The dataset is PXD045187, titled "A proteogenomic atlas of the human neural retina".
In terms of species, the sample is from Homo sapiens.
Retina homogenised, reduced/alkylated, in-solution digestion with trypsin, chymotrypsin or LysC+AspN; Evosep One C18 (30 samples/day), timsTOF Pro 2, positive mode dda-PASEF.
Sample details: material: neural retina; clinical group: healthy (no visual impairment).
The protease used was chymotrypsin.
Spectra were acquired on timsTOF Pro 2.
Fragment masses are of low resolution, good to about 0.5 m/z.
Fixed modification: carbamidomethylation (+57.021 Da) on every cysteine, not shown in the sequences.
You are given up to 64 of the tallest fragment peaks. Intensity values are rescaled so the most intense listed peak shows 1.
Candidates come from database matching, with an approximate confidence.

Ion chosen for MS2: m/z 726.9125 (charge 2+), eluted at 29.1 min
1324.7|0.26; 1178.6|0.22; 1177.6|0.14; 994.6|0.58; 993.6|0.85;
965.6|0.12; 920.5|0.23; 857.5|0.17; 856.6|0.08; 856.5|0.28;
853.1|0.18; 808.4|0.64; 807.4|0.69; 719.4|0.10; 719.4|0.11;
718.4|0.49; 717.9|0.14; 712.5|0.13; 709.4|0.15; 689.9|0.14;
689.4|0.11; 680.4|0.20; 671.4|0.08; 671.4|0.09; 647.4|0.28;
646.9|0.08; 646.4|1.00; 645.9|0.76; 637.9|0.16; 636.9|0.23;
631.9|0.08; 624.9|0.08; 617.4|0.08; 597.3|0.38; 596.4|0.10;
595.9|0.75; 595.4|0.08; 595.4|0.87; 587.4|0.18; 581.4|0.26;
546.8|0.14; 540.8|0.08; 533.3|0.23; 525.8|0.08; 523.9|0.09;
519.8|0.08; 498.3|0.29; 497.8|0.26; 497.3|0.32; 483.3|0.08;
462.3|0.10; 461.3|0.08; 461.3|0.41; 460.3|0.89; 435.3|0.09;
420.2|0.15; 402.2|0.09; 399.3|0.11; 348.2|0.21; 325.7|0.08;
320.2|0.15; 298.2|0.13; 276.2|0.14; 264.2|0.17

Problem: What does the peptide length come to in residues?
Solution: It contains 14 residues.

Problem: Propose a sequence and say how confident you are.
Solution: KFGSLLPIHPVTSG [0.99]

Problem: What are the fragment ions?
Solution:
264.2 → y3
460.3 → y5
597.3 → y6
807.4 → y8
920.5 → y9
1177.6 → y12
1324.7 → y13
276.2 → b2
420.2 → b4
533.3 → b5
646.4 → b6
856.5 → b8
993.6 → b9
497.3 → b9²⁺
595.4 → b11²⁺
645.9 → b12²⁺
689.4 → b13²⁺
402.2 → b4-H2O
965.6 → a9
717.9 → prec-H2O²⁺
994.6 → b9+i

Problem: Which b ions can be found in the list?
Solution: b2, b4, b5, b6, b8, b9, b11, b12 and b13.

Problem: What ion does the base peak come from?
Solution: m/z 646.4 = b6; the first 6 residues (KFGSLL), charge 1+.

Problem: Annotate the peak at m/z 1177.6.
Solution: For m/z 1177.6, the assignment is y12: the last 12 residues (GSLLPIHPVTSG), charge 1+.